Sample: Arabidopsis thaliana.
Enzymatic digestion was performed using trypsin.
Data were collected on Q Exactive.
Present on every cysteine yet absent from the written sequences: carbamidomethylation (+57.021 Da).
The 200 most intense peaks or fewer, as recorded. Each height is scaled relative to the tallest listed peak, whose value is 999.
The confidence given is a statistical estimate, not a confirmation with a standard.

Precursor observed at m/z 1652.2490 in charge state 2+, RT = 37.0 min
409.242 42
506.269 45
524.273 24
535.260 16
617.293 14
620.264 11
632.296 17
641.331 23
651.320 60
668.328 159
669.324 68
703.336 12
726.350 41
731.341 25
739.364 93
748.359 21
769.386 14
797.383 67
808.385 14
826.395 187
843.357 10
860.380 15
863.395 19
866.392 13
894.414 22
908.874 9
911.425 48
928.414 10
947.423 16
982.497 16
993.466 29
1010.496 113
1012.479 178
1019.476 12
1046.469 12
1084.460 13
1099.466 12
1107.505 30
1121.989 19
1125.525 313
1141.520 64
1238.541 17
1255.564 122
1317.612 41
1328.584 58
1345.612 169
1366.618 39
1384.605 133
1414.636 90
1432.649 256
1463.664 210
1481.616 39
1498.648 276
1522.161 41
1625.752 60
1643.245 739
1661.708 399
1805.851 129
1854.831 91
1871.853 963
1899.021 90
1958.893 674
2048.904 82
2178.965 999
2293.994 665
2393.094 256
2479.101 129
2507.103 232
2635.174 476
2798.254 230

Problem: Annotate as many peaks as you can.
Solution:
- y_3+, 409.242
- y_4+, 524.273
- y_6+, 668.328
- y_7+, 739.364
- y_8+, 826.395
- y_9+, 1012.479
- y_10+, 1141.520
- y_11+, 1255.564
- y_12+, 1384.605
- y_13+, 1498.648
- y_14+, 1661.708
- y_16+, 1871.853
- y_17+, 1958.893
- y_19+, 2178.965
- y_20+, 2293.994
- y_21+, 2393.094
- y_22+, 2507.103
- y_24+, 2635.174
- y_25+, 2798.254
- y_26++, 1463.664
- b_4+, 506.269
- b_6+, 726.350
- b_7+, 797.383
- b_8+, 911.425
- b_9+, 1010.496
- b_10+, 1125.525
- b_12+, 1345.612
- b_13+, 1432.649
- b_16+, 1805.851
- y_8-H2O+, 808.385
- y_11-NH3+, 1238.541
- y_13-NH3+, 1481.616
- y_16-NH3+, 1854.831
- b_5-H2O+, 651.320
- b_9-NH3+, 993.466
- b_10-H2O+, 1107.505
- b_12-NH3+, 1328.584
- b_13-H2O+, 1414.636
- b_15-NH3+, 1625.752
- a_7+, 769.386
- a_9+, 982.497
- a_12+, 1317.612
- precursor-H2O++, 1643.245
- int PIYNE, 617.293
- int PIYNEN, 731.341

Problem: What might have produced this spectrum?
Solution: YVDKYGANVDGYSPIYNENEWSASGDVYK 99%

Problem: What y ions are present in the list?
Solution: y3, y4, y6, y7, y8, y9, y10, y11, y12, y13, y14, y16, y17, y19, y20, y21, y22, y24, y25 and y26.

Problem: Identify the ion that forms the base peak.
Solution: Ion y_19+ is the peak at m/z 2178.965: the last 19 residues (GYSPIYNENEWSASGDVYK), charge 1+.

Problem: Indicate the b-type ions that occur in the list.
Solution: b4, b6, b7, b8, b9, b10, b12, b13 and b16.

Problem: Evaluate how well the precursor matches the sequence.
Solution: The calculated m/z comes out at 1652.2413, for an error of +4.7 ppm.